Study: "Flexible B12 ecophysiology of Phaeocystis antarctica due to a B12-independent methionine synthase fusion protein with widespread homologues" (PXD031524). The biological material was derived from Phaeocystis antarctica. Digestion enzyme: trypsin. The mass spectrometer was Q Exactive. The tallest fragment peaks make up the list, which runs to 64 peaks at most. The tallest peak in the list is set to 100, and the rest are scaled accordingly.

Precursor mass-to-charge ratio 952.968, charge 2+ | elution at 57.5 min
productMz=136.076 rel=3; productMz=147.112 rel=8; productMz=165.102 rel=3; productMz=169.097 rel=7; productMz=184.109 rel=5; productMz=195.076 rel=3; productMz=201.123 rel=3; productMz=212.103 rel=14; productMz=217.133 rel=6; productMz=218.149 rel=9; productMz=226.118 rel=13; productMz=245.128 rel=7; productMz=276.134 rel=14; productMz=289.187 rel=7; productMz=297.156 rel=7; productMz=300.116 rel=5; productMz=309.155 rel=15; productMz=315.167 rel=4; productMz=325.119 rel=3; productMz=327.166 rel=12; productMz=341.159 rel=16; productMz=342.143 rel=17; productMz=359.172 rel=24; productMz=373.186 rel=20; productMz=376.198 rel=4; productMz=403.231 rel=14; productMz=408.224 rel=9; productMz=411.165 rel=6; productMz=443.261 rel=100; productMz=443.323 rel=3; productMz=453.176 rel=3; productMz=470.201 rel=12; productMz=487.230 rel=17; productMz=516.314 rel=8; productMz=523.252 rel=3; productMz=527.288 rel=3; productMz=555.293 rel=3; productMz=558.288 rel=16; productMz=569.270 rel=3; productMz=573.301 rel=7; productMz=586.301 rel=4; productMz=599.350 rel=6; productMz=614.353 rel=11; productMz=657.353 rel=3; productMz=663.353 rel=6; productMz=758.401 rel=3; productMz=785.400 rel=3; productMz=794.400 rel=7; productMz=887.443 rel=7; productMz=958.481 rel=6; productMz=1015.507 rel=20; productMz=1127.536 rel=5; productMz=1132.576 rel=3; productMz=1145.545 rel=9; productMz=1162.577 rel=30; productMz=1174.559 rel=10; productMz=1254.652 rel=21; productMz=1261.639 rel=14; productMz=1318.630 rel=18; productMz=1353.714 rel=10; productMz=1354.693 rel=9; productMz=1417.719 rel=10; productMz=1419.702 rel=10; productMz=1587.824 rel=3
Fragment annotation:
y1 +K 147.11
y2 +A 218.15
y3 +A 289.19
y5 +PG 443.26
y6 +D 558.29
y7 +V 657.35
y8 +T 758.40
y9 +E 887.44
y10 +A 958.48
y11 +G 1015.51
y12 +F 1162.58
y13 +V 1261.64
y15 +GT 1419.70
y17²⁺ +PA 794.40
y2-NH3 201.12
y12-NH3 1145.55
y17-H2O²⁺ 785.40
b3-H2O 300.12
int PAG 226.12
int FGA 276.13
int PGAA 297.16
int TPAG 327.17
int PAGTVF 573.30
Leading candidate: DTTPAGTVFGAETVDPGAAK, probability 99%
PTMs: none | Monoisotopic mass: 1903.9163 Da | Explained intensity: 47% | Cleavages seen: 14 of 19 | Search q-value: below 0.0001 | Protein match: WIBG Mago-binding domain-containing protein (PANT1444_LOCUS10309, A0A7S0HL36) | Position in protein: 68-87 | Taxon: Phaeocystis antarctica | Precursor neutral mass: 1903.921 Da | Order not fixed by the main ion series: D1-T3, P4-A5, G6-T7, P16-G17